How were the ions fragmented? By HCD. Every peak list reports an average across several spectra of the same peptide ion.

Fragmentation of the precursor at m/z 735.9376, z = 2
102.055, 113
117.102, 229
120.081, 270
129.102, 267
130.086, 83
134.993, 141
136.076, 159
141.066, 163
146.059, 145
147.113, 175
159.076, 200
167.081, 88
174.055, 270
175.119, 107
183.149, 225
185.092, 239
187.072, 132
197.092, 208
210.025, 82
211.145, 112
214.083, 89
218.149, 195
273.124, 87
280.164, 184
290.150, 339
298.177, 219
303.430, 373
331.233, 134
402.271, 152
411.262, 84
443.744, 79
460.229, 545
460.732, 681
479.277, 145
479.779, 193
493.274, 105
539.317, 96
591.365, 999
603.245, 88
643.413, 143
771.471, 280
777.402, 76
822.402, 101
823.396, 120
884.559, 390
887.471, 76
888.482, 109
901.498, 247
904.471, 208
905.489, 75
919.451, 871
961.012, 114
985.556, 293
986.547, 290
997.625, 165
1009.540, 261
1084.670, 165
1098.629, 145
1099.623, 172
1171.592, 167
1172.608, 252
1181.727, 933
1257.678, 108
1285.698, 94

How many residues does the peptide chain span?
Length: 13 residues.

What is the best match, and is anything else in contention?
VW(+3.99)PSILQQIAIAK
Reliability: 99%

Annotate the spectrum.
147.113: y1+, 218.149: y2+, 331.233: y3+, 402.271: y4+, 643.413: y6+, 771.471: y7+, 884.559: y8+, 1084.670: y10+, 1181.727: y11+, 591.365: y11++, 290.150: b2+, 129.102: y1-H2O+, 130.086: y1-NH3+, 280.164: int(PSI-H2O), 298.177: int(PSI), 411.262: int(PSIL), 539.317: int(PSILQ)

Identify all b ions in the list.
b2.

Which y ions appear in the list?
y1, y2, y3, y4, y6, y7, y8, y10 and y11.